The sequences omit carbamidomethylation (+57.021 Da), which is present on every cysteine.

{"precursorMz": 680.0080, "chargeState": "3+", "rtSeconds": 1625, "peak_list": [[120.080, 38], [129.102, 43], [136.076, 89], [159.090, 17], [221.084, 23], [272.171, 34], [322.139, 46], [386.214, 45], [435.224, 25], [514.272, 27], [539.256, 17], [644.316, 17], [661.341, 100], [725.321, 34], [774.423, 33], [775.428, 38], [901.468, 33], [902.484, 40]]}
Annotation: 272.17 (y2+ +PR), 386.21 (y3+ +N), 514.27 (y4+ +Q), 661.34 (y5+ +F), 774.42 (y6+ +I), 902.48 (y7+ +Q), 322.14 (b3+ +TGY), 435.22 (b4+ +L), 644.32 (y5-NH3+), 120.08 (immonium F), 136.08 (immonium Y)
Ranking:
  TGYLVEM[+15.9949]GPTAQIFQNPR (0.90)
Modifications: oxidation on M7; Elemental formula: C90H140N24O28S; Intensity explained: 71%; Bond coverage: 8 of 17; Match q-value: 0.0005; Observed mass: 2037.002 Da

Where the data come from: Metaproteomic analysis of biological traces recovered from historical garments to identify proteins from humans, microbes and other organisms. Thirteen textile samples were analysed. Conditions of this sample: material: biological traces on historical clothing; extract: SDS-PAGE single band, trypsin digest. The peptides come from proteins digested with trypsin. Measurements were performed with Orbitrap Astral as the instrument.